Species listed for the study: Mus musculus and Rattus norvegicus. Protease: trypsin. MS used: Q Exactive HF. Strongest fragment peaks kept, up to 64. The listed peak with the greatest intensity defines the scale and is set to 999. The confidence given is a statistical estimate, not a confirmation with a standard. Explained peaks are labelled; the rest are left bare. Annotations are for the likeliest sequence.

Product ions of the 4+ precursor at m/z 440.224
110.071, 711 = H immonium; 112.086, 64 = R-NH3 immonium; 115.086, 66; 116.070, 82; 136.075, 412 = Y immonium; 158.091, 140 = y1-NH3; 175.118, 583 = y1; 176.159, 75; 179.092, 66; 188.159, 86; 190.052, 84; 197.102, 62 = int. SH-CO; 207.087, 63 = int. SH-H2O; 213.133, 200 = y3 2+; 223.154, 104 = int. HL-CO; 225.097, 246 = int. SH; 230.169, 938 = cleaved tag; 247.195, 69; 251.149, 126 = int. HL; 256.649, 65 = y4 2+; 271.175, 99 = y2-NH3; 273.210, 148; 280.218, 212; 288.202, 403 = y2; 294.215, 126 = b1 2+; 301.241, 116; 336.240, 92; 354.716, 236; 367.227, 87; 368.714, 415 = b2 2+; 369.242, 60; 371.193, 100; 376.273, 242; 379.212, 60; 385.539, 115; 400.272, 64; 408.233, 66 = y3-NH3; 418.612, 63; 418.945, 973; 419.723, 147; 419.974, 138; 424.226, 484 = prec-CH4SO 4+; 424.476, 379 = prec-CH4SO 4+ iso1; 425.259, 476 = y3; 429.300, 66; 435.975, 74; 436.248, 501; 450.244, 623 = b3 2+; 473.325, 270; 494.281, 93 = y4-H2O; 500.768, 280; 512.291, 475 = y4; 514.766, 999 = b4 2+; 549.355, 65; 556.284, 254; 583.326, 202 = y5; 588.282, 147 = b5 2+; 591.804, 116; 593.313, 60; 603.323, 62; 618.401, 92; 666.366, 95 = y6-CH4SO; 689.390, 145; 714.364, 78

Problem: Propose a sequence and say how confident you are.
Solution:
1. [+229.1629]-K[+229.1629]C[+45.9877]YEM[+15.9949]ASHLR (99%)

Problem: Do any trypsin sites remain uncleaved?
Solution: Yes: after K1 (1 in all).

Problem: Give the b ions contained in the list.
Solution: b1, b2, b3, b4 and b5.

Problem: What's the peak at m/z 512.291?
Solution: The ion observed at m/z 512.291 is y4. It represents the last 4 residues (SHLR), charge 1+.